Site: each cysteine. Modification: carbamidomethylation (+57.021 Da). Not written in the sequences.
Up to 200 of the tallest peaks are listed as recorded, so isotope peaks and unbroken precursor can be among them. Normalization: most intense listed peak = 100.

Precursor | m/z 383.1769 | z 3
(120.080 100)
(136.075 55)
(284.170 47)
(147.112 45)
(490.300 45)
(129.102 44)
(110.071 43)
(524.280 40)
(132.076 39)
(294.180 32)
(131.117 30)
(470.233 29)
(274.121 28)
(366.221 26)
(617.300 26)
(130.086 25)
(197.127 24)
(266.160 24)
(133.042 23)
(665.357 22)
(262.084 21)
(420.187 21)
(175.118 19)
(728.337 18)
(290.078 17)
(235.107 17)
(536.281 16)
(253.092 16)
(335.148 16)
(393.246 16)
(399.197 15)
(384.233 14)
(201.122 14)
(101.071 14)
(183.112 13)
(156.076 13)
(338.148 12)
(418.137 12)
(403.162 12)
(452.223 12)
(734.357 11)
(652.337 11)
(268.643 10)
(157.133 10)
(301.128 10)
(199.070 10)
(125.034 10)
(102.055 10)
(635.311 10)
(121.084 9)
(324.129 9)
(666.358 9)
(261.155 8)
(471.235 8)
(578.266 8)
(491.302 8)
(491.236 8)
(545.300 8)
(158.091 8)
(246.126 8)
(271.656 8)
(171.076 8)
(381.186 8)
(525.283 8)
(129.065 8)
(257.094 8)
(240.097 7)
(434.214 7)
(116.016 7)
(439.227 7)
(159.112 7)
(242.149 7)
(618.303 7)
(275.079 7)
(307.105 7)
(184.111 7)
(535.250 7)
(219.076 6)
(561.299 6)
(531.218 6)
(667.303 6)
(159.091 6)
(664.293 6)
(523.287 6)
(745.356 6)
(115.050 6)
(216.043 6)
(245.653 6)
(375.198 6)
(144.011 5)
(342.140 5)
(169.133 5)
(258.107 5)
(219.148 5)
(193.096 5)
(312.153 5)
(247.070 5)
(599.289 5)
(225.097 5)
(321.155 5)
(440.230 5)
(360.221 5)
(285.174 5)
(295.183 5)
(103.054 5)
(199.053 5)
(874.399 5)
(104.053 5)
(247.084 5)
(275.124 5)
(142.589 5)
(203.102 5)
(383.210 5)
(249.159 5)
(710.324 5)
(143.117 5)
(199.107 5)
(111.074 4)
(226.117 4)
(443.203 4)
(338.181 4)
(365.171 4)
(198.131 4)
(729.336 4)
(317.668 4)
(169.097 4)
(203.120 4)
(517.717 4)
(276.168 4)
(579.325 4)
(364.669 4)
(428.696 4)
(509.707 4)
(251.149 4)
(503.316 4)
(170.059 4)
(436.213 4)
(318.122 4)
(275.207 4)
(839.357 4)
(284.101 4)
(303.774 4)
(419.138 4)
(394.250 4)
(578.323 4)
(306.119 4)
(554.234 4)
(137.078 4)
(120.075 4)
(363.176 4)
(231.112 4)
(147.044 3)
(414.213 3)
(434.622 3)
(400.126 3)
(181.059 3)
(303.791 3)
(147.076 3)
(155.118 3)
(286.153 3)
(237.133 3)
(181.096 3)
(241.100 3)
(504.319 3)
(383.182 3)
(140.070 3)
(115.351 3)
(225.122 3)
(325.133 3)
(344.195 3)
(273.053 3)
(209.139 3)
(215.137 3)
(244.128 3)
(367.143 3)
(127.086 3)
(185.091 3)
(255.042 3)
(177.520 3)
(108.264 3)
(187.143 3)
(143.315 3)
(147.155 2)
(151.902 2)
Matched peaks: {"101.071": "imm(Q)", "102.055": "imm(E)", "110.071": "imm(H)", "111.074": "imm(H) isotope", "120.080": "imm(F)", "121.084": "imm(F) isotope", "129.102": "y1-H2O+", "130.086": "y1-NH3+", "133.042": "imm(C(cam))", "142.589": "y2++", "147.112": "y1+", "246.126": "a2+", "266.160": "y2-H2O+", "274.121": "b2+", "275.124": "b2+ isotope", "284.170": "y2+", "285.174": "y2+ isotope", "324.129": "int. ADH", "325.133": "int. ADH isotope", "364.669": "y6-NH3++", "381.186": "y3-H2O+", "399.197": "y3+", "400.126": "int. CEQ-H2O", "403.162": "b3+", "418.137": "int. CEQ", "419.138": "int. CEQ isotope", "428.696": "y7-H2O++", "452.223": "y4-H2O+", "470.233": "y4+", "471.235": "y4+ isotope", "517.717": "y8++", "531.218": "b4+", "599.289": "y5-H2O+", "617.300": "y5+", "618.303": "y5+ isotope", "728.337": "y6-NH3+", "729.336": "y6-NH3+ isotope", "745.356": "y6+", "874.399": "y7+"}
Candidate: LCEQFADHK
Confidence in the match: 99%
PTMs: only the fixed ones
Formula: C49H74N14O16S
Error: -3.4 ppm
Explained intensity: 36%
Bond coverage: 8 of 8
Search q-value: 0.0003
Source protein: Uncharacterized protein LOC116298724 (LOC116298724, A0A6P8IBY6)
Observed mass: 1146.509 Da
Order not shown by the fragments: none

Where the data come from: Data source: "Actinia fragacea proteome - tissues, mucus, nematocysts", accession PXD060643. The sample was obtained from Actinia fragacea. Cleavage enzyme: trypsin. Setup: Q Exactive HF, HCD.